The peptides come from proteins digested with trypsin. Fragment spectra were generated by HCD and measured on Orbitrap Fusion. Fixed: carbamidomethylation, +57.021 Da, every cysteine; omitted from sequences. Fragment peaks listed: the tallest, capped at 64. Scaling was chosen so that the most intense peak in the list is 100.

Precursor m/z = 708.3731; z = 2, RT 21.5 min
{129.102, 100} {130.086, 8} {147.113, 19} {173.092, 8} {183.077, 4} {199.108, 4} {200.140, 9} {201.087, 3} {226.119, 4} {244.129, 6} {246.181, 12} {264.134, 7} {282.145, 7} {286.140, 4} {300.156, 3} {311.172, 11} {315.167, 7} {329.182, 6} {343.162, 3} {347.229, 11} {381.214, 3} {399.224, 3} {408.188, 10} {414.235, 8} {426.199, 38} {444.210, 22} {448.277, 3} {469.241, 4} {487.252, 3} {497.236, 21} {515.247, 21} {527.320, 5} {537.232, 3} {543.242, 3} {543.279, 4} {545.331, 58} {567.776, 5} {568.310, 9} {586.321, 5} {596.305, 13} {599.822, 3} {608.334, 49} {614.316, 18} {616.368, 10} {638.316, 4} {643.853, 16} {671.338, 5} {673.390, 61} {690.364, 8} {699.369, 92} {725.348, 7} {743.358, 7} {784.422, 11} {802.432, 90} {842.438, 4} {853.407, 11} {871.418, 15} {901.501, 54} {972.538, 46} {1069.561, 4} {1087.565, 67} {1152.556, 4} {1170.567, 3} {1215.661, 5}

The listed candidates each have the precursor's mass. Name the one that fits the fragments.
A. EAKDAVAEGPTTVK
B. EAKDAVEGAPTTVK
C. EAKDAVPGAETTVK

Choose B, EAKDAVEGAPTTVK. Matching the b and y ions to the spectrum gives 19 for A, 22 for B and 17 for C.

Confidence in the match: 99%
Peak identities:
- 147.113: y1+
- 246.181: y2+
- 347.229: y3+
- 448.277: y4+
- 545.331: y5+
- 616.368: y6+
- 673.390: y7+
- 802.432: y8+
- 901.501: y9+
- 972.538: y10+
- 1087.565: y11+
- 1215.661: y12+
- 608.334: y12++
- 643.853: y13++
- 201.087: b2+
- 329.182: b3+
- 444.210: b4+
- 515.247: b5+
- 614.316: b6+
- 743.358: b7+
- 871.418: b9+
- 1170.567: b12+
- 129.102: y1-H2O+
- 130.086: y1-NH3+
- 527.320: y5-H2O+
- 784.422: y8-H2O+
- 1069.561: y11-H2O+
- 599.822: y12-NH3++
- 183.077: b2-H2O+
- 311.172: b3-H2O+
- 426.199: b4-H2O+
- 497.236: b5-H2O+
- 596.305: b6-H2O+
- 725.348: b7-H2O+
- 853.407: b9-H2O+
- 1152.556: b12-H2O+
- 173.092: a2+
- 487.252: a5+
- 586.321: a6+
- 699.369: precursor-H2O++
- 199.108: int PT
- 200.140: int AK
- 226.119: int GAP
- 244.129: int KD
- 282.145: int AVE-H2O
- 286.140: int DAV
- 300.156: int AVE
- 315.167: int AKD
- 399.224: int PTTV
- 414.235: int KDAV